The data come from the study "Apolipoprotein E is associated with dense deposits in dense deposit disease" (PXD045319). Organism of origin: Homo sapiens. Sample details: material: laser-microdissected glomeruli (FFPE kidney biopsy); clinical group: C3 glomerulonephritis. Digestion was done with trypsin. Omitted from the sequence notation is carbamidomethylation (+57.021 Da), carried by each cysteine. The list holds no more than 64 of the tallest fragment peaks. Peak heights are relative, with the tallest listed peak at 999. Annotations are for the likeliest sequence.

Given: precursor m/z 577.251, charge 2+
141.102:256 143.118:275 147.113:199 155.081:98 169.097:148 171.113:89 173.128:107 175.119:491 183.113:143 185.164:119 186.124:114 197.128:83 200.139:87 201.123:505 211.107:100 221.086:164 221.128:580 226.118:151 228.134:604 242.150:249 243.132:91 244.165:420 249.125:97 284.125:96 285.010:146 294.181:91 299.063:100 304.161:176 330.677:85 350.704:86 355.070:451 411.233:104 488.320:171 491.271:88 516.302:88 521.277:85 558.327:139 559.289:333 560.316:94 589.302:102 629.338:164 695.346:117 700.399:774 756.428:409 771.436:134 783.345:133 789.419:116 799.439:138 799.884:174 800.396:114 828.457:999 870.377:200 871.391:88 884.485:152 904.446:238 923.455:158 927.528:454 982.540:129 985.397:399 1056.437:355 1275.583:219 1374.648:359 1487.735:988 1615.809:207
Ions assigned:
mz,ion
175.119,y(1)
783.345,y(6)
870.377,y(7)
985.397,y(8)
1056.437,y(9)
169.097,b(2)
284.125,b(3)
141.102,a(2)
Proposed sequence: PADSGEYVCR (confidence 0.85)
Formula: C47H72N14O18S
Theoretical neutral mass: 1152.4870 Da
Intensity explained: 14%
Backbone bonds with an ion: 5 of 9
Protein match: Basement membrane-specific heparan sulfate proteoglycan core protein (HSPG2, P98160)